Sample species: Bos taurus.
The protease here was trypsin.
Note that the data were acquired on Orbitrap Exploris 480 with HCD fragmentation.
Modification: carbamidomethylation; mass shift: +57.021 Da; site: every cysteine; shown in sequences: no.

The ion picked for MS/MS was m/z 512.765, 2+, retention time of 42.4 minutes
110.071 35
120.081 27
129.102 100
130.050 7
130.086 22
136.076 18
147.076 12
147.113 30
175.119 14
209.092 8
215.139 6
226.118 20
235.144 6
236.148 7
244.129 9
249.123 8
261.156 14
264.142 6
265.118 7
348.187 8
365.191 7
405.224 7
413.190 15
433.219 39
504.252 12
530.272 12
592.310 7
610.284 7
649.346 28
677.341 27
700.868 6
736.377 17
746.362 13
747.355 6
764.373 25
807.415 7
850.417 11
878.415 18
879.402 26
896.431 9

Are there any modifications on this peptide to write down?
No, there is none to report.

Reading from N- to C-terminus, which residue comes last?
Lysine [K].

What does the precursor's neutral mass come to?
It comes to 1023.515 Da, via (m/z − 1.00728) × 2.

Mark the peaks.
y1-H2O at 129.102; b3 at 433.219; y1 at 147.113; a5 at 649.346; imm F at 120.081; b5 at 677.341; b6 at 764.373; y1-NH3 at 130.086; b7 at 878.415; a6 at 736.377; y2 at 261.156; b6-H2O at 746.362; b4 at 530.272; precursor-NH3++ at 504.252; y7-H2O at 850.417; y2-NH3 at 244.129; y3 at 348.187; a3 at 405.224; y5 at 592.310

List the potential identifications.
1. RFEPFSNK, 99%

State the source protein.
Calreticulin (CALR, P52193), residues 80 to 87.

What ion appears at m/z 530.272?
The ion at m/z 530.272 is b4, corresponding to the first 4 residues (RFEP), charge 1+.